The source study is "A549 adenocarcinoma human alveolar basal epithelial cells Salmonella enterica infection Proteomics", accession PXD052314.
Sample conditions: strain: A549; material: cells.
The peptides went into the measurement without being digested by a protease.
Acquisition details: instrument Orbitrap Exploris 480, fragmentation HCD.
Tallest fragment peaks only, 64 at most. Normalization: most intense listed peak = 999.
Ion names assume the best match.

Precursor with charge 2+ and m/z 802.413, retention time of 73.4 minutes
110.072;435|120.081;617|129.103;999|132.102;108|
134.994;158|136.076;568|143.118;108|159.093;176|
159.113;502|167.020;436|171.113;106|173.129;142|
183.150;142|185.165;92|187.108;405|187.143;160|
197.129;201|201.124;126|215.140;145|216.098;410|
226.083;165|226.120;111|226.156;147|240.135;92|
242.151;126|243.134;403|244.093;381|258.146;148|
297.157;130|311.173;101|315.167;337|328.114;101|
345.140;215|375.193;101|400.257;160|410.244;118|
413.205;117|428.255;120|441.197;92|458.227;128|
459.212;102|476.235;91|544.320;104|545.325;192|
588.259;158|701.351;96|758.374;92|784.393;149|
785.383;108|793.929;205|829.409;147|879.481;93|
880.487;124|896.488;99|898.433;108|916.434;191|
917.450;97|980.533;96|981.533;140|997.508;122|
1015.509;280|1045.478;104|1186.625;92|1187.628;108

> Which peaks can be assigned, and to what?
132.10 [y(1) +L]; 375.19 [y(3) +NE]; 476.24 [y(4) +T]; 187.11 [b(2) +SV]; 258.15 [b(3) +A]; 315.17 [b(4) +G]; 428.26 [b(5) +I]; 916.43 [b(10)]; 1015.51 [b(11) +V]; 243.13 [y(2)-H2O]; 458.23 [y(4)-H2O]; 459.21 [y(4)-NH3]; 240.14 [b(3)-H2O]; 297.16 [b(4)-H2O]; 410.24 [b(5)-H2O]; 784.39 [b(9)-H2O]; 898.43 [b(10)-H2O]; 159.11 [a(2)]; 400.26 [a(5)]; 242.15 [internal-AGI]; 345.14 [internal-TNE]

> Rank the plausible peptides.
{"SVAGITSDANVLTNEL": "almost certain, 99%"}

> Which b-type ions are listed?
b2, b3, b4, b5, b10 and b11.

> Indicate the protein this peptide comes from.
Proteasome subunit alpha type-4 (PSMA4, P25789, Homo sapiens), residues 75 to 90.

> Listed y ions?
y1, y3 and y4.